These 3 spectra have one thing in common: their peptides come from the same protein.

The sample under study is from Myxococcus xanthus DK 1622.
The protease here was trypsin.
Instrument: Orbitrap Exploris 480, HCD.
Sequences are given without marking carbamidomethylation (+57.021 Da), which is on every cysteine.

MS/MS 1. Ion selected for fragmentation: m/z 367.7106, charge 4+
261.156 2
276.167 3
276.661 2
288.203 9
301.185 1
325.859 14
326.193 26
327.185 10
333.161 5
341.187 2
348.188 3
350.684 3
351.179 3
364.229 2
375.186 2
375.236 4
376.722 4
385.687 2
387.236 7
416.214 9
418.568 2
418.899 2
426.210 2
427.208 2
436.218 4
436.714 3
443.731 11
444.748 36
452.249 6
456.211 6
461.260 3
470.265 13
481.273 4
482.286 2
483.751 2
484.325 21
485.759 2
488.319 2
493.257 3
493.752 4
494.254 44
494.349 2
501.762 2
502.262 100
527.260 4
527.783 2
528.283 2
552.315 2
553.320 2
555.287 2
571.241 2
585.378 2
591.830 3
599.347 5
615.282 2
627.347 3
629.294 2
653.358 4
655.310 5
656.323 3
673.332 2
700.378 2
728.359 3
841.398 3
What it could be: {"ITAKDPDKDPVLR": "very strong"}
Marked peaks: y2 288.203, y4 484.325, y5 599.347, y6(2+) 364.229, y8(2+) 470.265, y9(2+) 527.783, y10(2+) 591.830, y11(2+) 627.347, y11(3+) 418.568, y12(3+) 452.249, y8-18(2+) 461.260, b9-18(2+) 483.751, y11(3+) isotope 418.899, y9(2+) isotope 528.283

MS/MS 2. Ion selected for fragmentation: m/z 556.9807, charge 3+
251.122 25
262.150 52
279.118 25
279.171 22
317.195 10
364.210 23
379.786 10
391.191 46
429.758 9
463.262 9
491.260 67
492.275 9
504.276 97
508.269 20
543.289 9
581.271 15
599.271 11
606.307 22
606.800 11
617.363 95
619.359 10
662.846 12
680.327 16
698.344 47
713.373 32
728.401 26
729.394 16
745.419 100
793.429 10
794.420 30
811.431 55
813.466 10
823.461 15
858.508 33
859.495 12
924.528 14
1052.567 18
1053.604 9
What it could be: {"APGNTGTVLLQLLESR": "very strong"}
Marked peaks: y2 262.150, y3 391.191, y4 504.276, y5 617.363, y6 745.419, y7 858.508, y7(2+) 429.758, b7 599.271, b8 698.344, b9 811.431, b10 924.528, b11 1052.567, y6-17 728.401, y6-18(2+) 364.210, b7-18 581.271, b8-18 680.327, b9-18 793.429, b9-17 794.420

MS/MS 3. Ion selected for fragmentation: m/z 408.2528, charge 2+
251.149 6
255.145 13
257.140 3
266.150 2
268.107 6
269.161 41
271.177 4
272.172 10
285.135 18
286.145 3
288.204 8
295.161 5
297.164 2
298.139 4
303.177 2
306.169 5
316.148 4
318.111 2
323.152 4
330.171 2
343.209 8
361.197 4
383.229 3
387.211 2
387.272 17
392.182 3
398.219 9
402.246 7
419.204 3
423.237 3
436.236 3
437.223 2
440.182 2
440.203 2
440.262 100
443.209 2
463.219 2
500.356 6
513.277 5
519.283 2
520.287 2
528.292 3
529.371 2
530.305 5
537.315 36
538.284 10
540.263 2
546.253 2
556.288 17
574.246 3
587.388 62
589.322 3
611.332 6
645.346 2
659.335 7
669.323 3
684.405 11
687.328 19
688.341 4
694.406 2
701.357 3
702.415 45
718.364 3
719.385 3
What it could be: {"LDSLVLR": "very strong"}
Marked peaks: y2 288.204, y3 387.272, y4 500.356, y5 587.388, y6 702.415, b3 316.148, y2-17 271.177, y6-18 684.405, b3-18 298.139
Probably co-isolated: FHLTGMPPAPR, charge 3, m/z 408.55; its peaks: y2 272.172, b2 285.135, y3 343.209, b3 398.219, y4 440.262, y5 537.315, b5 556.288, b6 687.328

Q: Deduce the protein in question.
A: Small ribosomal subunit protein uS4B (rpsD2, Q1CXF1).

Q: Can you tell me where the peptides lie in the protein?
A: ITAKDPDKDPVLR (22-34), APGNTGTVLLQLLESR (84-99), LDSLVLR (100-106).

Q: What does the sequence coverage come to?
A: Covered: 36 of 210 residues = 17%.